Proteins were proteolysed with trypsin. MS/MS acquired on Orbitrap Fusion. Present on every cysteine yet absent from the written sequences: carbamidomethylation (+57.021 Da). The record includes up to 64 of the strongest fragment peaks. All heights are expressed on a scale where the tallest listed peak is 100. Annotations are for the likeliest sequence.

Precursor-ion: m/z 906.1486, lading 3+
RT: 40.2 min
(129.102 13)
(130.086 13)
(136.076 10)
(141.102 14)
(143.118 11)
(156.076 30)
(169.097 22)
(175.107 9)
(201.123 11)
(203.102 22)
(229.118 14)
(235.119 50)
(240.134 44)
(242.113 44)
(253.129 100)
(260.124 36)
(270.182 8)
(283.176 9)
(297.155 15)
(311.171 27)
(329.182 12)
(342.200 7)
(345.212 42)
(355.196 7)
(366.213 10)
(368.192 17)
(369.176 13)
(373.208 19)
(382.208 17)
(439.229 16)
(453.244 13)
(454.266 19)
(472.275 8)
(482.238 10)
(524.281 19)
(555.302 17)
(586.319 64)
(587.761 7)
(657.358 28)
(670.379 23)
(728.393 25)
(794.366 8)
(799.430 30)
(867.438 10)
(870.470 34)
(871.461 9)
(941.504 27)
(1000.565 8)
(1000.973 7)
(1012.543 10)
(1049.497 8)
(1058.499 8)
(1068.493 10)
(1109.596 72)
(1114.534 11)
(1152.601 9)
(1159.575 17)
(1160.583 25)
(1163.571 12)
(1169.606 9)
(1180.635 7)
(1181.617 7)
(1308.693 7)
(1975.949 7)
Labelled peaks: 586.319 = y6; 657.358 = y7; 329.182 = y7^2; 728.393 = y8; 799.430 = y9; 870.470 = y10; 941.504 = y11; 1012.543 = y12; 1109.596 = y13; 555.302 = y13^2; 1180.635 = y14; 1308.693 = y16; 229.118 = b2; 342.200 = b3; 670.379 = b6; 871.461 = b9; 1169.606 = b13; 129.102 = y1-H2O; 130.086 = y1-NH3; 1152.601 = b13-NH3; 201.123 = a2; 240.134 = int(AAP); 297.155 = int(GAAP); 311.171 = int(AAPA); 368.192 = int(PAAGA); 369.176 = int(PAAE); 382.208 = int(PAAAA); 439.229 = int(PAAGAA); 453.244 = int(PAAAAA)
Shortlist:
  DLITNIGSGVGAAPAAGAAPAAAAAAPAAEAK (0.90)
Elemental formula: C117H194N34O40
Precursor error: +1.8 ppm
Matched intensity: 48%
Bonds covered: 15 of 31
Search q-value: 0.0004
Precursor neutral mass: 2715.424 Da